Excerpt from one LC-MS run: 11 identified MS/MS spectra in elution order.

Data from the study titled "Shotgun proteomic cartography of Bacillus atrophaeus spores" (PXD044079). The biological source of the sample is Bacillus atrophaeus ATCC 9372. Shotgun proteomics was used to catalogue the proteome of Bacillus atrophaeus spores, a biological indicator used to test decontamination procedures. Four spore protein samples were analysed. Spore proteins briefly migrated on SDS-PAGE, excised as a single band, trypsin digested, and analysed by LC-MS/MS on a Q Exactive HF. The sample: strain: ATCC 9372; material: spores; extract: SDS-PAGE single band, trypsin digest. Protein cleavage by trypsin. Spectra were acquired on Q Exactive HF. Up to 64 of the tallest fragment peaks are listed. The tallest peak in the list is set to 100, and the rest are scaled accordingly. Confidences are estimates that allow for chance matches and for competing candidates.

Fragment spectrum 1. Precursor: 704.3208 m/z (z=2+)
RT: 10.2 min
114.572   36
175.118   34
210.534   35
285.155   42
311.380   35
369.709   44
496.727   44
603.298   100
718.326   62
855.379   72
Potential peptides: {"VGQMHHDHYQR": 0.99}
Marked peaks:
175.118,y1
285.155,b3
496.727,y7(2+)
603.298,y4
718.326,y5
855.379,y6

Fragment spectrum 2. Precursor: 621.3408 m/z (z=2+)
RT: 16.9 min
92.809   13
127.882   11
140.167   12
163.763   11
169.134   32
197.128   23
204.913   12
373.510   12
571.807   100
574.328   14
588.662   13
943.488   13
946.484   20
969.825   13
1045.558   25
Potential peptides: {"VPVEKDQPTTK": 0.90}
Marked peaks:
169.134,a2
197.128,b2
571.807,y10(2+)
574.328,y5
946.484,y8
1045.558,y9

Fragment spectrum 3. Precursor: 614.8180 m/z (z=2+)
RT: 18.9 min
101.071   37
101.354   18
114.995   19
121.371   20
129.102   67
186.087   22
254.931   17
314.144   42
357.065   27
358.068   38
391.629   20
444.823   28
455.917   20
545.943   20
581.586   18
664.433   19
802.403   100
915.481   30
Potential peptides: {"ANQLPDRSEAK": 0.90}
Marked peaks:
101.071,immonium Q
129.102,y1-H2O
186.087,b2
314.144,b3
802.403,y7
915.481,y8

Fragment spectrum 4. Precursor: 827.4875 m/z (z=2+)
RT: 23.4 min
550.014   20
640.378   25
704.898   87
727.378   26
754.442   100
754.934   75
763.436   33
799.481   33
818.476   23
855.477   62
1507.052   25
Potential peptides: {"ARQNEKKPTLIEVK": 0.90}
Marked peaks:
640.378,b11(2+)
704.898,b12(2+)
727.378,b6
754.442,b13(2+)
799.481,y7
818.476,prec-H2O(2+)
855.477,b7

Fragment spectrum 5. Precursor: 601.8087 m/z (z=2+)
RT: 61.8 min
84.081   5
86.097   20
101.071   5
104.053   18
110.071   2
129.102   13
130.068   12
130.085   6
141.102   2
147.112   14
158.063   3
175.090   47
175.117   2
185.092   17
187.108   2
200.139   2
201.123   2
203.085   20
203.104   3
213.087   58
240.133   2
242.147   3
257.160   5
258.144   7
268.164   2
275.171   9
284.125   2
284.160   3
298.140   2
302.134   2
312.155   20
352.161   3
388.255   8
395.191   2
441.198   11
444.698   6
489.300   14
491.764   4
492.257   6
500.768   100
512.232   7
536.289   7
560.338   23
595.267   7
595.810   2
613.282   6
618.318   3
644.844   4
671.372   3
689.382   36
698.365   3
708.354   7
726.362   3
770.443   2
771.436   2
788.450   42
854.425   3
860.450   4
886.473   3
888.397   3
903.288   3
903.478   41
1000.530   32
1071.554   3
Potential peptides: {"MAPDVEATLQK": 0.99}
Marked peaks:
84.081,immonium K-NH3
86.097,immonium L/I
101.071,immonium Q
104.053,immonium M
129.102,y1-H2O
130.085,y1-NH3
147.112,y1
175.090,a2
185.092,int PD-CO
203.085,b2
213.087,int PD
242.147,int LQ
257.160,y2-H2O
258.144,y2-NH3
275.171,y2
284.125,int APD
302.134,int EAT
312.155,int PDV
388.255,y3
441.198,int PDVE
489.300,y4
491.764,y9-H2O(2+)
492.257,y9-NH3(2+)
500.768,y9(2+)
512.232,int PDVEA
536.289,y10(2+)
560.338,y5
613.282,int PDVEAT
671.372,y6-H2O
689.382,y6
770.443,y7-H2O
788.450,y7
903.478,y8
1000.530,y9

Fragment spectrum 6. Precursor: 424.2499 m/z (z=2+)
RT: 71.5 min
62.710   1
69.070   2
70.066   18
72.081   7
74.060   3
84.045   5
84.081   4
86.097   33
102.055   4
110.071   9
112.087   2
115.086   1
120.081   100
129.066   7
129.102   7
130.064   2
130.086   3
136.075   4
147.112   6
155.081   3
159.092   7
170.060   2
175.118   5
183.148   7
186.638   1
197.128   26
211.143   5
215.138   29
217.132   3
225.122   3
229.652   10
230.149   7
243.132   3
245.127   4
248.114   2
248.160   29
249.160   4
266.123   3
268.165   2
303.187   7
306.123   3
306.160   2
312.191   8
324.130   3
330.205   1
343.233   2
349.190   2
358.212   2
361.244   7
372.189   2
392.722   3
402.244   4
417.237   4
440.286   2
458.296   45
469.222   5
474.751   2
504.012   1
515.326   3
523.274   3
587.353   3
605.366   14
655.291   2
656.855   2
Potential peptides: {"EIFPITK": 0.99}
Marked peaks:
70.066,immonium P
74.060,immonium T
84.045,immonium E-H2O
84.081,immonium K-NH3
86.097,immonium L/I
102.055,a1
120.081,immonium F
129.102,y1-H2O
130.086,y1-NH3
147.112,y1
183.148,int PI-CO
211.143,int PI
215.138,a2
217.132,int FP-CO
225.122,b2-H2O
229.652,y4(2+)
230.149,y2-H2O
243.132,b2
245.127,int FP
248.160,y2
303.187,y5(2+)
312.191,int PIT
343.233,y3-H2O
358.212,int IFP
361.244,y3
372.189,b3-H2O
440.286,y4-H2O
458.296,y4
587.353,y5-H2O
605.366,y5

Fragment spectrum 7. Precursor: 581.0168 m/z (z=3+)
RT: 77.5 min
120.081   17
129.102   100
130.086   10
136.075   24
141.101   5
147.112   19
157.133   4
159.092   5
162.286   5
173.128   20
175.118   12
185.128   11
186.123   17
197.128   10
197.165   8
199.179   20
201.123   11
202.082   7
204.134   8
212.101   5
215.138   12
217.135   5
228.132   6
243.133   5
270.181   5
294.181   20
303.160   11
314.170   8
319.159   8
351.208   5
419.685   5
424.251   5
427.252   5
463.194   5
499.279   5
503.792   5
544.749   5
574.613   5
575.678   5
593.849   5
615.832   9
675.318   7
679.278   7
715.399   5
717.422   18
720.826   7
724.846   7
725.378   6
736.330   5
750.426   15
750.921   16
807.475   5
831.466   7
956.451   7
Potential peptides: {"KIALELGGKNPNIVFK": 0.90}
Marked peaks:
120.081,immonium F
129.102,y1-H2O
130.086,y1-NH3
147.112,y1
197.128,y3(2+)
228.132,int LGG
294.181,y2
314.170,int ALE
424.251,int PNIV
427.252,int IALE
593.849,y11(2+)
717.422,y6
750.426,y14(2+)
750.921,y14(2+) 13C
831.466,y7

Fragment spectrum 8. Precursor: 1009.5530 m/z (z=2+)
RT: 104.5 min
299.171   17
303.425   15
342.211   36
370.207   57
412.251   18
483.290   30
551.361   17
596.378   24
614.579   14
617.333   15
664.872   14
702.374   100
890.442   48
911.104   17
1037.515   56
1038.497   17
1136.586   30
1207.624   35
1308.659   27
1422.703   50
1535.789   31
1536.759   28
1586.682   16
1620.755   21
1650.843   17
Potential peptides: {"AAAGVILNTAVFSTPGSSGAVK": 0.90}
Marked peaks:
299.171,int AAGV
342.211,a5
370.207,b5
483.290,b6
596.378,b7
702.374,y8
890.442,y10
1037.515,y11
1136.586,y12
1207.624,y13
1308.659,y14
1422.703,y15
1535.789,y16

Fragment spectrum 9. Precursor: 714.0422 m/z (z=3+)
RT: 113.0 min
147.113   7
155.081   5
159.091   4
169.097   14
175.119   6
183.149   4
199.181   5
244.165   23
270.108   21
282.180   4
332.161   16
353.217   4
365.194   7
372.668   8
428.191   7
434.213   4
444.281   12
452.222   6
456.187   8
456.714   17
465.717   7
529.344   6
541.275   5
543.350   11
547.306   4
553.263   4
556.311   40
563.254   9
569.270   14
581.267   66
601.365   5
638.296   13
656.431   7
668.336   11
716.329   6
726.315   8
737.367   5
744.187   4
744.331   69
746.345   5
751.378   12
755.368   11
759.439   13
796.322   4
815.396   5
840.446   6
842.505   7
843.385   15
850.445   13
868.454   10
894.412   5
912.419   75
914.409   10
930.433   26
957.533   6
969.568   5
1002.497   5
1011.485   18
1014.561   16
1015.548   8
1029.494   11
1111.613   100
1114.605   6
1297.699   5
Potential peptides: {"HGGLSEYVSVPGDWLVSLPK": 0.99}
Marked peaks:
147.113,y1
155.081,int PG
159.091,immonium W
244.165,y2
270.108,int PGD
365.194,b4
372.668,b7(2+)
434.213,b5-H2O
444.281,y4
452.222,b5
456.187,int PGDW
456.714,b9-H2O(2+)
465.717,b9(2+)
543.350,y5
547.306,y10-H2O(2+)
556.311,y10(2+)
563.254,b6-H2O
569.270,int PGDWL
581.267,b6
656.431,y6
668.336,int PGDWLV
726.315,b7-H2O
744.331,b7
842.505,y7
843.385,b8
912.419,b9-H2O
930.433,b9
957.533,y8
1011.485,b10-H2O
1014.561,y9
1029.494,b10
1111.613,y10
1297.699,y12

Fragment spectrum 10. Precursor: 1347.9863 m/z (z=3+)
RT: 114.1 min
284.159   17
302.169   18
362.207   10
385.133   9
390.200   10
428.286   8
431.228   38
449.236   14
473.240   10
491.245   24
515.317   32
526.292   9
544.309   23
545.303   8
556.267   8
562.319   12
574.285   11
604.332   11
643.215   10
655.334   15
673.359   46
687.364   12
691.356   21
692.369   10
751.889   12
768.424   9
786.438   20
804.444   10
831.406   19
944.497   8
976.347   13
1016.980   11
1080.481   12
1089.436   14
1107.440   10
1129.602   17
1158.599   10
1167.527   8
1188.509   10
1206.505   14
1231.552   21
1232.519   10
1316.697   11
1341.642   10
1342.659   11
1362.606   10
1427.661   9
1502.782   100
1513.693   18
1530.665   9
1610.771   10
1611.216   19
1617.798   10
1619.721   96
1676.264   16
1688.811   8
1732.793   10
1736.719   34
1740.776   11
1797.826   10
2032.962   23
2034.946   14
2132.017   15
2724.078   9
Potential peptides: {"TVTFIELPDGDEESYTIVGSAEADPFEGKISNDSPIAK": 0.90}
Marked peaks:
284.159,b3-H2O
302.169,b3
385.133,int PDGD
390.200,int FIE
428.286,y4
431.228,b4-H2O
449.236,b4
491.245,int TFIE
515.317,y5
544.309,b5-H2O
562.319,b5
643.215,int PDGDEE
673.359,b6-H2O
691.356,b6
751.889,y14(2+)
786.438,b7-H2O
804.444,b7
831.406,y8
944.497,y9
1016.980,y20(2+)
1129.602,y11
1427.661,y27(2+)
1502.782,y14
1513.693,y29(2+)
1610.771,y31-H2O(2+)
1611.216,y31-NH3(2+)
1617.798,y15
1619.721,y31(2+)
1676.264,y32(2+)
1688.811,y16
1740.776,y33(2+)
1797.826,b16
2032.962,y20
2132.017,y21

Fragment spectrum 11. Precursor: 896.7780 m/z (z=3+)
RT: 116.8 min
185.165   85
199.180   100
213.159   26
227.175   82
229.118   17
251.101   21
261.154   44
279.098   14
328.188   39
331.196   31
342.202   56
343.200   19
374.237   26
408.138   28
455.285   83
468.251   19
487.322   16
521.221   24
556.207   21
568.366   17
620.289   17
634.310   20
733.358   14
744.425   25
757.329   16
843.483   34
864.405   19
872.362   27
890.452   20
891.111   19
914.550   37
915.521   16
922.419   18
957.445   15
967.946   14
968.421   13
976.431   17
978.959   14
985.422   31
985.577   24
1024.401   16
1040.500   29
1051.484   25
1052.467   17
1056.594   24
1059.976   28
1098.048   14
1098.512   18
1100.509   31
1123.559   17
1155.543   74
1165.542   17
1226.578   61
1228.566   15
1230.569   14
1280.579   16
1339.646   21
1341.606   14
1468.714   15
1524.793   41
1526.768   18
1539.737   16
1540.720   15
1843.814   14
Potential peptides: {"LVDYELIDSTAELAGILDC(+57.02)EHPSK": 0.99}
Marked peaks:
185.165,a2
213.159,b2
328.188,b3
331.196,y3
342.202,int LID
408.138,int DYE
468.251,y4
521.221,int DYEL
620.289,b5
757.329,y6
864.405,y16(2+)
872.362,y7
891.111,prec-NH3(3+)
968.421,y8-NH3
985.422,y8
1098.512,y9
1155.543,y10
1226.578,y11
1339.646,y12
1468.714,y13
1539.737,y14